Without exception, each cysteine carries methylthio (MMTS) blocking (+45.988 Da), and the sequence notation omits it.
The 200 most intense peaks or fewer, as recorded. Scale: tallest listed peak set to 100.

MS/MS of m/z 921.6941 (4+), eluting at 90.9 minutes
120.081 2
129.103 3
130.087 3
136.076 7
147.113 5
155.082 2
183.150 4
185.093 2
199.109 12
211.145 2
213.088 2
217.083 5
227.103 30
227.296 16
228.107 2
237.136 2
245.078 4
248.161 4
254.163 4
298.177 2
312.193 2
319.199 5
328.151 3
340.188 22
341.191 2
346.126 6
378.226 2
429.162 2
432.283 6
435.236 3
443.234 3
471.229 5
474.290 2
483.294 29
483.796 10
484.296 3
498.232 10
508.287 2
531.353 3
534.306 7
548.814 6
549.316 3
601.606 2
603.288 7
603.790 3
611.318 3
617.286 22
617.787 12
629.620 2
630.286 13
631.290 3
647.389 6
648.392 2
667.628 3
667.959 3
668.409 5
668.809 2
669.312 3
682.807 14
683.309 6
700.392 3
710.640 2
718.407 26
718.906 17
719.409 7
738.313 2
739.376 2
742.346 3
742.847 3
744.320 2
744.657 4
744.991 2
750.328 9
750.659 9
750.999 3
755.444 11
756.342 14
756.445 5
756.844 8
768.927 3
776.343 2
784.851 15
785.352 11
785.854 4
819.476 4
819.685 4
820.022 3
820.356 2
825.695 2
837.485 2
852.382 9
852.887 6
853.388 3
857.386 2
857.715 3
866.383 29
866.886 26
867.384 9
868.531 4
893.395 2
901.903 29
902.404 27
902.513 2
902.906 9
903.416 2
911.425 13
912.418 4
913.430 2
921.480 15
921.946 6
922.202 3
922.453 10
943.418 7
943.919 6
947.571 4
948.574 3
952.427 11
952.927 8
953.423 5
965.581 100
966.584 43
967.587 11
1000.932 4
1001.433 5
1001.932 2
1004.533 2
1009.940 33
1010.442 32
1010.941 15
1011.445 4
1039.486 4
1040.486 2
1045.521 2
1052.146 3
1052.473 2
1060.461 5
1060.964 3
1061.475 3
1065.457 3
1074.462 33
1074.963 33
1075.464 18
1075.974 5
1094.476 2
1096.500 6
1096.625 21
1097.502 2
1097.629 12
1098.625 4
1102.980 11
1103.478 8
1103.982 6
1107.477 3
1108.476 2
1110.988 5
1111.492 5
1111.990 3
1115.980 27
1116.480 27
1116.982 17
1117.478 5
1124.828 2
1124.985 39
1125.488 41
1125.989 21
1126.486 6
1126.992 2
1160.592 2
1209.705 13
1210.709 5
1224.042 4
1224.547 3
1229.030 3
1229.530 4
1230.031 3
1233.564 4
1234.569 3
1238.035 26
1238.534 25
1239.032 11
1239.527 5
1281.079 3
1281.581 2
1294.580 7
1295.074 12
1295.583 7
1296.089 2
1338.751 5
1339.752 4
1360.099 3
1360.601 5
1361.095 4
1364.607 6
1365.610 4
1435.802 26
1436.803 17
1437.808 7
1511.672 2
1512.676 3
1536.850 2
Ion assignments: 965.581 is y9, 966.584 is y9 isotope, 1125.488 is b21++ isotope, 1124.985 is b21++, 1074.963 is b20++ isotope, 1074.462 is b20++, 1009.940 is b19++, 1010.442 is b19++ isotope, 227.103 is internal PE, 901.903 is b17++, 483.294 is y9++, 866.383 is b16++, 902.404 is b17++ isotope, 1115.980 is b21-H2O++, 1116.480 is b21-H2O++ isotope, 1238.035 is b23++, 718.407 is y13++, 866.886 is b16++ isotope, 1435.802 is y13, 1238.534 is b23++ isotope, 340.188 is internal PEL, 617.286 is b12++, 1096.625 is y10, 1125.989 is b21++ 2nd isotope, 1075.464 is b20++ 2nd isotope, 1116.982 is b21-H2O++ 2nd isotope, 1436.803 is y13 isotope, 718.906 is y13++ isotope, 784.851 is b15++, 1010.941 is b19++ 2nd isotope, 682.807 is b13++, 756.342 is b14++, 1209.705 is y11, 911.425 is b9, 1097.629 is y10 isotope, 1295.074 is b24++ isotope, 617.787 is b12++ isotope, 199.109 is internal TP, 785.352 is b15++ isotope, 1239.032 is b23++ 2nd isotope, 967.587 is y9 2nd isotope, 755.444 is y7, 952.427 is b18++, 498.232 is b4, 483.796 is y9++ isotope, 867.384 is b16++ 2nd isotope, 902.906 is b17++ 2nd isotope, 750.659 is b21+++ isotope, 750.328 is b21+++, 952.927 is b18++ isotope, 756.844 is b14++ isotope, 534.306 is internal PLSHV, 136.076 is immonium Y, 719.409 is y13++ 2nd isotope, 1437.808 is y13 2nd isotope, 1294.580 is b24++, 943.418 is b18-H2O++, 1295.583 is b24++ 2nd isotope, 683.309 is b13++ isotope, 943.919 is b18-H2O++ isotope, 548.814 is y10++, 1364.607 is b13, 346.126 is internal TDE, 1096.500 is b11, 1126.486 is b21++ 3rd isotope, 432.283 is y4, 647.389 is internal PLSHVL, 1075.974 is b20++ 3rd isotope, 1338.751 is y12, 668.409 is y6, 1360.601 is b25++ isotope, 1117.478 is b21-H2O++ 3rd isotope, 1210.709 is y11 isotope, 147.113 is y1, 1239.527 is b23++ 3rd isotope, 217.083 is internal TD, 1001.433 is b19-H2O++ isotope, 953.423 is b18++ 2nd isotope, 319.199 is y3, 471.229 is internal PELM, 756.445 is y7 isotope, 868.531 is y8, 248.161 is y2, 1000.932 is b19-H2O++, 1233.564 is b12, 245.078 is internal ED, 1229.530 is b23-H2O++ isotope, 1361.095 is b25++ 2nd isotope, 785.854 is b15++ 2nd isotope, 1011.445 is b19++ 3rd isotope, 254.163 is b2, 183.150 is internal PL-CO, 1365.610 is b13 isotope, 1339.752 is y12 isotope, 1039.486 is b10, 1098.625 is y10 2nd isotope, 947.571 is y9-H2O, 1065.457 is b20-H2O++, 531.353 is y5, 129.103 is y1-H2O, 130.087 is y1-NH3, 549.316 is y10++ isotope, 1512.676 is b14 isotope, 768.927 is y14++, 948.574 is y9-H2O isotope, 1229.030 is b23-H2O++, 750.999 is b21+++ 2nd isotope, 484.296 is y9++ 2nd isotope, 1230.031 is b23-H2O++ 2nd isotope, 328.151 is internal ETP, 1234.569 is b12 isotope, 435.236 is internal PLSH, 1360.099 is b25++, 611.318 is b5, 341.191 is internal PEL isotope, 1536.850 is y14, 601.606 is b17+++, 739.376 is b7, 378.226 is y7++, 1001.932 is b19-H2O++ 2nd isotope, 228.107 is internal PE isotope, 1296.089 is b24++ 3rd isotope, 825.695 is b23+++, 120.081 is immonium F, 1511.672 is b14, 648.392 is internal PLSHVL isotope, 893.395 is b17-NH3++, 1160.592 is y21++, 857.386 is b16-H2O++, 776.343 is b15-NH3++, 903.416 is b17++ 3rd isotope, 1040.486 is b10 isotope, 211.145 is internal PL, 1097.502 is b11 isotope, 474.290 is y9-H2O++, 237.136 is b2-NH3, 298.177 is internal PLS
Possible identities: {"RPEDIGAGDQGHMFGYATDETPELMPLSHVLATK": 0.99}
PTMs: none
Calculated monoisotopic mass: 3682.7396 Da
Precursor mass error: +2.1 ppm
Explained intensity: 85%
Order taken from the database: R1-P2, E3-D4, G6-A7, G8-D9

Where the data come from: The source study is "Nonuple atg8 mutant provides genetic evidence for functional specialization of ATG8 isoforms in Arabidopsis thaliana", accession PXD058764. Origin (species): Arabidopsis thaliana. Sample conditions: strain: Col-0; material: seedlings, 7-day-old; extract: streptavidin pull-down of biotinylated proteins, on-bead trypsin digest. The peptides come from proteins digested with trypsin. The peptide ions were fragmented by HCD; the mass spectrometer was Orbitrap Exploris 480.